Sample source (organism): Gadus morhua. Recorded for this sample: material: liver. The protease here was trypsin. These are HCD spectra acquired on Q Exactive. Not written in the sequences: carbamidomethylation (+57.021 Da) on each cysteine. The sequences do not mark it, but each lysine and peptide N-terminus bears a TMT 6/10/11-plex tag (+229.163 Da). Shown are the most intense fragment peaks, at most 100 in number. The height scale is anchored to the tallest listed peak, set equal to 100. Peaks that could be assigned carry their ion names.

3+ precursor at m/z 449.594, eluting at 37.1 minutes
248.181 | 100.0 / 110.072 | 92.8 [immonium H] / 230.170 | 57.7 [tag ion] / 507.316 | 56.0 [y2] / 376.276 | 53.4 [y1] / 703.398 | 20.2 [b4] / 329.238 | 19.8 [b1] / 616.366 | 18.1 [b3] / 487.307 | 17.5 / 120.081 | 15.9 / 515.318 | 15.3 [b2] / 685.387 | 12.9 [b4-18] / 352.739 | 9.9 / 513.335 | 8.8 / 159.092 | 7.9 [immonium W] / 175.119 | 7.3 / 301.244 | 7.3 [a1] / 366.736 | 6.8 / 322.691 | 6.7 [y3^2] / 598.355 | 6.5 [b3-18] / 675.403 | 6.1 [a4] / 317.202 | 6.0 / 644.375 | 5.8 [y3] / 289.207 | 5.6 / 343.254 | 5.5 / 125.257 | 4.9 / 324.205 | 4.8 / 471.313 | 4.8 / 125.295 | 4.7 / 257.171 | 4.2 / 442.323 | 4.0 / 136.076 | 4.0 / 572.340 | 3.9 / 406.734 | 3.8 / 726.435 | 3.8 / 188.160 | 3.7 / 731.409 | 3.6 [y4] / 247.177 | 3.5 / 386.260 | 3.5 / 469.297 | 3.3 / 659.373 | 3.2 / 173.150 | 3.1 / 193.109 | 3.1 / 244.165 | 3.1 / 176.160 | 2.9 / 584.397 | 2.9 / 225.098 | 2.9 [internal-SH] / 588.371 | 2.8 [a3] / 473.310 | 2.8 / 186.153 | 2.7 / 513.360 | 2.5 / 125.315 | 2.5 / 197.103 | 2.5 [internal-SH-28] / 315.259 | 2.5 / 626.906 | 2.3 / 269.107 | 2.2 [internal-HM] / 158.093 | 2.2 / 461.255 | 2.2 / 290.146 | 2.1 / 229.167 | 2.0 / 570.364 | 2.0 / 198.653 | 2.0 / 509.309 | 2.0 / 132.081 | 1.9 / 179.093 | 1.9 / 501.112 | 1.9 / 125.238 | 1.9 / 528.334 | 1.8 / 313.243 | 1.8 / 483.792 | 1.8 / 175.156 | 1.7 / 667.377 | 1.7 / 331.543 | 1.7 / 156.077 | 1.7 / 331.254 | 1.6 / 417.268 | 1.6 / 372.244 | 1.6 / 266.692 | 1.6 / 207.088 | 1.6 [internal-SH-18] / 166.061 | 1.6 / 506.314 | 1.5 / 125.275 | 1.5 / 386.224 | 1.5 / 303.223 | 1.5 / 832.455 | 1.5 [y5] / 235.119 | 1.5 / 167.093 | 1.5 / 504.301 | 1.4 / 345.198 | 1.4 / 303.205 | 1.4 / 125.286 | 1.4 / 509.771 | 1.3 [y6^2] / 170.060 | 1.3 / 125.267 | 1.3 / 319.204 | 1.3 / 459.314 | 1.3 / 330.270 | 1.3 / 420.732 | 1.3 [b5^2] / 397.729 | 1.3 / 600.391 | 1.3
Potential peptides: {"VWTSHMK": "99%"}
Mods: only the fixed ones
Theoretical neutral mass: 1345.7582 Da
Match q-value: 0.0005